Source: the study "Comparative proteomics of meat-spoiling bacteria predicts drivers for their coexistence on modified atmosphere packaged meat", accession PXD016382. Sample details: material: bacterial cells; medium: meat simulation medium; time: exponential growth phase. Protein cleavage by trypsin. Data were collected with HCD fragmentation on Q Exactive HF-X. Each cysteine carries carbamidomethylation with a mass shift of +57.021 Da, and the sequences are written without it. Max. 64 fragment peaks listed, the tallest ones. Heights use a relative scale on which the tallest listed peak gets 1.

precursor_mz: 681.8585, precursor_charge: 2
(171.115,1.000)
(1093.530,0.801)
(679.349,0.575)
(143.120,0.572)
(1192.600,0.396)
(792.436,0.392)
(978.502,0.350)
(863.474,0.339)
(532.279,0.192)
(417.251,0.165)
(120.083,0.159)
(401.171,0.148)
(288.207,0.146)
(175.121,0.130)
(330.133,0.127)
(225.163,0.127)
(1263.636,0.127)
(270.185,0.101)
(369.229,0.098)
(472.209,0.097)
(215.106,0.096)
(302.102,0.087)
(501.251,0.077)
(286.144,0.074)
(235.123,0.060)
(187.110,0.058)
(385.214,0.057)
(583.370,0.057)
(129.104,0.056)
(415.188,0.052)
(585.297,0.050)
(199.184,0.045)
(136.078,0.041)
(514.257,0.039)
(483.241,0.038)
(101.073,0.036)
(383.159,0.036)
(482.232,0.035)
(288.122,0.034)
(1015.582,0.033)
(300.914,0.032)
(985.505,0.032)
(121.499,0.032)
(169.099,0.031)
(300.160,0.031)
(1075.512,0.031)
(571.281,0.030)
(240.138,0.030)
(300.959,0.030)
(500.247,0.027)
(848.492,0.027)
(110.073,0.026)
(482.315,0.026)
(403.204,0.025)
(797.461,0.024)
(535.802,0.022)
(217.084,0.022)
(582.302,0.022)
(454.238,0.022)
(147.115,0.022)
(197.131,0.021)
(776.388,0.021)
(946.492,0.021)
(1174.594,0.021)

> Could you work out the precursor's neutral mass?
Result 1361.702 Da; calc: (m/z − 1.00728) × 2.

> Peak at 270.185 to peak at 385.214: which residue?
The separation is 115.029, consistent with aspartate (D) at residue mass 115.027.

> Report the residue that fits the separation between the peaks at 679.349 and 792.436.
For a gap of 113.087, the match is leucine or isoleucine (L/I), with residue mass 113.084.

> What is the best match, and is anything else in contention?
VAVDDALFDELR
Estimated confidence: 99%
Competing matches: -

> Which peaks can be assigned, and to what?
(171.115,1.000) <b2>
(1093.530,0.801) <y9>
(679.349,0.575) <y5>
(143.120,0.572) <a2>
(1192.600,0.396) <y10>
(792.436,0.392) <y6>
(978.502,0.350) <y8>
(863.474,0.339) <y7>
(532.279,0.192) <y4>
(417.251,0.165) <y3>
(120.083,0.159) <Imm-F>
(401.171,0.148) <int AVDD>
(288.207,0.146) <y2>
(175.121,0.130) <y1>
(330.133,0.127) <int VDD>
(225.163,0.127) <?>
(1263.636,0.127) <y11>
(270.185,0.101) <b3>
(369.229,0.098) <?>
(472.209,0.097) <?>
(215.106,0.096) <int VD>
(302.102,0.087) <int DDA>
(501.251,0.077) <?>
(286.144,0.074) <int AVD>
(235.123,0.060) <?>
(187.110,0.058) <int VD-CO>
(385.214,0.057) <b4>
(583.370,0.057) <?>
(129.104,0.056) <?>
(415.188,0.052) <int DDAL>
(585.297,0.050) <?>
(199.184,0.045) <?>
(136.078,0.041) <?>
(514.257,0.039) <?>
(483.241,0.038) <?>
(101.073,0.036) <?>
(383.159,0.036) <?>
(482.232,0.035) <b5-H2O>
(288.122,0.034) <?>
(1015.582,0.033) <?>
(300.914,0.032) <?>
(985.505,0.032) <?>
(121.499,0.032) <?>
(169.099,0.031) <?>
(300.160,0.031) <int DAL>
(1075.512,0.031) <b10>
(571.281,0.030) <b6>
(240.138,0.030) <?>
(300.959,0.030) <?>
(500.247,0.027) <?>
(848.492,0.027) <?>
(110.073,0.026) <?>
(482.315,0.026) <?>
(403.204,0.025) <?>
(797.461,0.024) <?>
(535.802,0.022) <?>
(217.084,0.022) <?>
(582.302,0.022) <?>
(454.238,0.022) <?>
(147.115,0.022) <?>
(197.131,0.021) <?>
(776.388,0.021) <?>
(946.492,0.021) <?>
(1174.594,0.021) <y10-H2O>

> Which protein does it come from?
DNA helicase RecQ (recQ, A0AAW8R9C3, Carnobacterium divergens), residues 512 to 523.

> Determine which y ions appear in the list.
y1, y2, y3, y4, y5, y6, y7, y8, y9, y10 and y11.

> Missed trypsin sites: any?
No site was missed.

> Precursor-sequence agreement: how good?
The m/z calculates to 681.8486, so the error is +14.5 ppm.